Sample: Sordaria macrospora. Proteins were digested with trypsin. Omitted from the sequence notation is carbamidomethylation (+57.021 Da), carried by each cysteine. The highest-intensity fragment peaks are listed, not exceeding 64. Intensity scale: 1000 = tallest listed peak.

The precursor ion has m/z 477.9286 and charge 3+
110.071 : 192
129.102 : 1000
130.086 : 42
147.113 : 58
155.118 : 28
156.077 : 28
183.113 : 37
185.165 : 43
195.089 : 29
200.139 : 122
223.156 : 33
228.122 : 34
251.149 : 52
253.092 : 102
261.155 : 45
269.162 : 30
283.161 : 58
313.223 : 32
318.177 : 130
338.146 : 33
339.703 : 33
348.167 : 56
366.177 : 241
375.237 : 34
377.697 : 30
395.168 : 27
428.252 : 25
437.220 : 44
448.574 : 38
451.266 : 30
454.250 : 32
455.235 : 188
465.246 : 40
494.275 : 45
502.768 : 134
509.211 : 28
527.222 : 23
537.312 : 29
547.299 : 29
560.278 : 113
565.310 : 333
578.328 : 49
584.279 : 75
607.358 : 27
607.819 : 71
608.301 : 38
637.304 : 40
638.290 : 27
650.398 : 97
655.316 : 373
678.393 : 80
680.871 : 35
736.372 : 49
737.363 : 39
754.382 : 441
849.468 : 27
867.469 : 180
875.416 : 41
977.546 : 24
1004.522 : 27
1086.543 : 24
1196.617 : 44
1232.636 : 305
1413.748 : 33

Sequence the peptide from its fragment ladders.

The precursor ion (m/z 477.9286, charge 3+) has a neutral mass of 1430.764 Da.

From the C-terminus, the y series, with water plus one proton (19.018) as its origin:
y1 147.113: +128.095 = K
y2 261.155: +114.042 = N
y3 318.177: +57.022 = G
y4 455.235: +137.058 = H
y5 584.279: +129.044 = E
y6 655.316: +71.037 = A
y7 754.382: +99.066 = V
y8 867.469: +113.087 = L/I
y9 1004.522: +137.053 = H
y11 1232.636: +228.114 = a gap consistent with D + L/I, or E + V
Going from the last y ion to the whole peptide (MH+): 199.14 = a gap consistent with A + K

The b series goes from the N-terminus, and its starting value is a proton (1.007):
b2 200.139: +199.132 = a gap consistent with A + K
b3 313.223: +113.084 = L/I
b4 428.252: +115.029 = D
b5 565.310: +137.058 = H
b6 678.393: +113.083 = L/I
b? 977.546: +299.153 = a gap consistent with L/I + W

From these steps alone: [gap 199.132]LDHLVAEHGNK. L = Leu or Ile.

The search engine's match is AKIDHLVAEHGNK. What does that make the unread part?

199.132 = AK (calculated 199.132)
Its calculated mass is 1430.763 Da, and the precursor gives 1430.764.

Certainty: 0.99
Peak identities: 147.113: y_1, 261.155: y_2, 318.177: y_3, 455.235: y_4, 228.122: y_4 2+, 584.279: y_5, 655.316: y_6, 754.382: y_7, 377.697: y_7 2+, 867.469: y_8, 1004.522: y_9, 502.768: y_9 2+, 560.278: y_10 2+, 1232.636: y_11, 680.871: y_12 2+, 454.250: y_12 3+, 200.139: b_2, 313.223: b_3, 428.252: b_4, 565.310: b_5, 283.161: b_5 2+, 678.393: b_6, 339.703: b_6 2+, 977.546: b_9, 129.102: y_1-H2O, 130.086: y_1-NH3, 637.304: y_6-H2O, 638.290: y_6-NH3, 736.372: y_7-H2O, 737.363: y_7-NH3, 849.468: y_8-H2O, 607.819: y_11-H2O 2+, 608.301: y_11-NH3 2+, 183.113: b_2-NH3, 547.299: b_5-H2O, 537.312: a_5, 650.398: a_6, 195.089: internal HG, 223.156: internal HL-CO, 251.149: internal HL, 253.092: internal DH, 338.146: internal AEH, 366.177: internal IDH, 395.168: internal AEHG, 465.246: internal DHLV, 494.275: internal KIDH, 110.071: imm. H